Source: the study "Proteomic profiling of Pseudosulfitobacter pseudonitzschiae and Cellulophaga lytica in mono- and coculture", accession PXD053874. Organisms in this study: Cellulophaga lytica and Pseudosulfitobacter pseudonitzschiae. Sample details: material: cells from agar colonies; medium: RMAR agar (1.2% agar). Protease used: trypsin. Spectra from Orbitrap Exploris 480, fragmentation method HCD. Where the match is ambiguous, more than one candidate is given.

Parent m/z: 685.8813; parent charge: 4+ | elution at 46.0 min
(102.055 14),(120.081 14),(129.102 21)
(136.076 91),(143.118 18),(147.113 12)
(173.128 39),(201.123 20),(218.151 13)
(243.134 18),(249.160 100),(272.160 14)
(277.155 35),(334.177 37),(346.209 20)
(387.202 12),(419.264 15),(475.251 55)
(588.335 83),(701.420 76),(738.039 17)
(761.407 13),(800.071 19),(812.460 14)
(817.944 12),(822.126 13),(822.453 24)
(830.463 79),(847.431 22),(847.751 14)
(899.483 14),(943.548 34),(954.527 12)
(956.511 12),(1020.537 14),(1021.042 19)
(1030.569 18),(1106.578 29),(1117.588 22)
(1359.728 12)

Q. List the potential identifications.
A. IYGISFPKQKELTEYLELLEQAK
Certainty: high, 90%
Also possible: nothing close

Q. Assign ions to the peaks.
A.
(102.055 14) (Imm-E),(120.081 14) (Imm-F),(129.102 21) (y1-H2O)
(136.076 91) (Imm-Y),(143.118 18) (unknown),(147.113 12) (y1)
(173.128 39) (unknown),(201.123 20) (y2-NH3),(218.151 13) (y2)
(243.134 18) (int(EL)),(249.160 100) (a2),(272.160 14) (unknown)
(277.155 35) (b2),(334.177 37) (b3),(346.209 20) (y3)
(387.202 12) (unknown),(419.264 15) (unknown),(475.251 55) (y4)
(588.335 83) (y5),(701.420 76) (y6),(738.039 17) (unknown)
(761.407 13) (unknown),(800.071 19) (unknown),(812.460 14) (y7-H2O)
(817.944 12) (b14++),(822.126 13) (unknown),(822.453 24) (unknown)
(830.463 79) (y7),(847.431 22) (unknown),(847.751 14) (unknown)
(899.483 14) (b15++),(943.548 34) (y8),(954.527 12) (unknown)
(956.511 12) (unknown),(1020.537 14) (b17++),(1021.042 19) (b17++ iso1)
(1030.569 18) (y17++),(1106.578 29) (unknown),(1117.588 22) (unknown)
(1359.728 12) (unknown)

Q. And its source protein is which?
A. Threonine--tRNA ligase (thrS, F0RHF8, Cellulophaga lytica), residues 218 to 240.

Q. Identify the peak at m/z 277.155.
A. Ion b2 is the peak at m/z 277.155: the first 2 residues (IY), charge 1+.

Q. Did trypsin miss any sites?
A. Count: 2. Location: after K8 and K10.